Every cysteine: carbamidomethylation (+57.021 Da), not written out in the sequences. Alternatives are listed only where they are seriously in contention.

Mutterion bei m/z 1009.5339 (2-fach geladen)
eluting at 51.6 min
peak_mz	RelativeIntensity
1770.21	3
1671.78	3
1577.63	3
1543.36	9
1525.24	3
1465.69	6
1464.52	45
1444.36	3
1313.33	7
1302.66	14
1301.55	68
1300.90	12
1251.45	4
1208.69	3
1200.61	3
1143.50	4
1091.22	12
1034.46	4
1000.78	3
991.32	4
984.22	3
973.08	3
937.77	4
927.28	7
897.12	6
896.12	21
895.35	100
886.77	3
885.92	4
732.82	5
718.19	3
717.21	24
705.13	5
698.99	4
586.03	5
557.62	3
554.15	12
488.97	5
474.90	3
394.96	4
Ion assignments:
474.90 y4
705.13 y6
1034.46 y9
1091.22 y10
1301.55 y12
1464.52 y13
732.82 y13 2+
1577.63 y14
895.35 y16 2+
554.15 b5
717.21 b6
927.28 b8
984.22 b9
1200.61 b11
1313.33 b12
1444.36 b13
1543.36 b14
1671.78 b15
698.99 b6-H2O
718.19 b6 iso1
1302.66 y12 iso1
1465.69 y13 iso1
Proposed sequence: DIPDIYPIGSEIMVQVTK
Estimated probability: 99%
Alternatives: n/a
Mods: none | Chemical formula: C91H148N20O29S | Calculated monoisotopic mass: 2017.0442 Da | Mass error: +4.5 ppm | Bond coverage: 11 of 17 | Taxon: Akkermansia muciniphila | Precursor neutral mass: 2017.053 Da | Order not fixed by the main ion series: D1-I2, P3-D4, P7-I8, S10-E11, V16-K18

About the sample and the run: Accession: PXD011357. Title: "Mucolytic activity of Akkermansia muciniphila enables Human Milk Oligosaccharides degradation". The sample was taken from Akkermansia muciniphila ATCC BAA-835. The study asks whether Akkermansia muciniphila can grow on human milk and degrade human milk oligosaccharides using its mucin-degrading enzymes. Label-free proteomics compared cells grown in basal medium with purified mucin (15 h) against cells grown with 10% human milk (48 h), with 4 biological replicates each and each gel lane cut into three slices. Experimental condition: strain: Muc T (ATCC BAA-835); material: cells; genotype: wild type; medium: basal medium with 0.5% purified mucin; time: 15 h. Digested with trypsin. The peptide ions were fragmented by CID; the mass spectrometer was LTQ Orbitrap. Expect fragment mass errors of up to 0.5 m/z.